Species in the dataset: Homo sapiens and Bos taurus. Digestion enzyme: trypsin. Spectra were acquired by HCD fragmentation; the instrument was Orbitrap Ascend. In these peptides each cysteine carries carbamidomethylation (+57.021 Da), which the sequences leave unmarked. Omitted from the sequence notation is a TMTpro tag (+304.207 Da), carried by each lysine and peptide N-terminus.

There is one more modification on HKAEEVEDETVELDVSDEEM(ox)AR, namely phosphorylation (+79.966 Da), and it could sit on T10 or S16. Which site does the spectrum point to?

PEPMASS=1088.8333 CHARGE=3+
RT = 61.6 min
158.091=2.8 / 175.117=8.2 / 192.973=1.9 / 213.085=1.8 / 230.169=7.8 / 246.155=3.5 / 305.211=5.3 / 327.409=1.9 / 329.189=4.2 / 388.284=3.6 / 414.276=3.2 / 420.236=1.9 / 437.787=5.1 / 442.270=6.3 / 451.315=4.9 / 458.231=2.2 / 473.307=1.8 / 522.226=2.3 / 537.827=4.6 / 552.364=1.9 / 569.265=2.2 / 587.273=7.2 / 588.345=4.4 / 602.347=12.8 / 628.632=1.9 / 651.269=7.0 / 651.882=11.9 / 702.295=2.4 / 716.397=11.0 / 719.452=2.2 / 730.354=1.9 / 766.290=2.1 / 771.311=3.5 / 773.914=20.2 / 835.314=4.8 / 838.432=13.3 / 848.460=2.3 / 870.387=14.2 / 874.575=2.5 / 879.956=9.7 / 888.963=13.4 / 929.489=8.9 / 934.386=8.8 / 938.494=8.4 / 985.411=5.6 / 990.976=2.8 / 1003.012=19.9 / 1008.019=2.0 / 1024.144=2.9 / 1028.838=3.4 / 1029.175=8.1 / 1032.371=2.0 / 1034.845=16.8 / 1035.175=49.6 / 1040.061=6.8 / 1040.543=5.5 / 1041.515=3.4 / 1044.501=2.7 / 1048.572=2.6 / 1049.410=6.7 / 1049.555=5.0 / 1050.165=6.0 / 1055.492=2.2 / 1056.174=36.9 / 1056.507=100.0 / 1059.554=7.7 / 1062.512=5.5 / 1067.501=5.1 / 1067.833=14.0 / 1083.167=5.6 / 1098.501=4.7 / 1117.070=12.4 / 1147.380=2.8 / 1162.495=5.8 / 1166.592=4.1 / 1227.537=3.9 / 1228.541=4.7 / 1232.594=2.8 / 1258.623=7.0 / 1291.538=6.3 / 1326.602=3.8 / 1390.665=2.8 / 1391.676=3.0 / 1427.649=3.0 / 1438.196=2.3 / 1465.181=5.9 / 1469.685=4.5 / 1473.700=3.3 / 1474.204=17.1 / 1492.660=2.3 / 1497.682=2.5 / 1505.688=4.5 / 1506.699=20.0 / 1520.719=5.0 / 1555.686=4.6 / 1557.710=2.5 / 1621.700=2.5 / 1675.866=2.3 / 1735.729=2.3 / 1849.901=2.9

There is a fit between b(10)++ at 888.963, b(12)++ at 1003.012 and b(14)++ at 1117.070 and S16, and none between b(10)++ at 888.963, b(12)++ at 1003.012 and b(14)++ at 1117.070 and T10. The site is S16, and the peptide is written HKAEEVEDETVELDVS(ph)DEEM(ox)AR.

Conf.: firm, 99%
Assigned peaks:
- precursor-H3PO4+++ isotope, 1056.507
- precursor-H3PO4+++, 1056.174
- b(8)++, 773.914
- b(12)++, 1003.012
- precursor-CH4SO+++ isotope, 1067.833
- b(10)++, 888.963
- b(9)++, 838.432
- b(5)++, 602.347
- b(14)++, 1117.070
- b(6)++, 651.882
- b(7)++, 716.397
- b(10)-H2O++, 879.956
- b(11)-H2O++, 929.489
- y(8)-H3PO4+, 934.386
- b(11)++, 938.494
- y(1)+, 175.117
- b(13)++, 1059.554
- y(5)-CH4SO+, 587.273
- y(5)+, 651.269
- b(17)-H3PO4++, 1258.623
- y(9)-H3PO4+, 1049.410
- y(11)-H3PO4+, 1291.538
- b(1)+, 442.270
- y(10)-H3PO4+, 1162.495
- precursor-NH3+++, 1083.167
- whole tag, 305.211
- b(2)++, 437.787
- precursor-CH4SO+++, 1067.501
- y(7)-H3PO4+, 835.314
- b(4)++, 537.827
- y(3)-CH4SO+, 329.189
- b(15)++, 1166.592
- y(2)+, 246.155
- a(1)+, 414.276
- b(19)-H2O++, 1427.649
- y(1)-NH3+, 158.091
- y(9)+, 1147.380
- b(2)+, 874.575
- y(6)-CH4SO+, 702.295
- b(9)+, 1675.866
- y(15)-H3PO4+, 1735.729
- y(4)+, 522.226
- y(4)-CH4SO+, 458.231
- y(6)+, 766.290
- y(8)+, 1032.371
- b(3)++, 473.307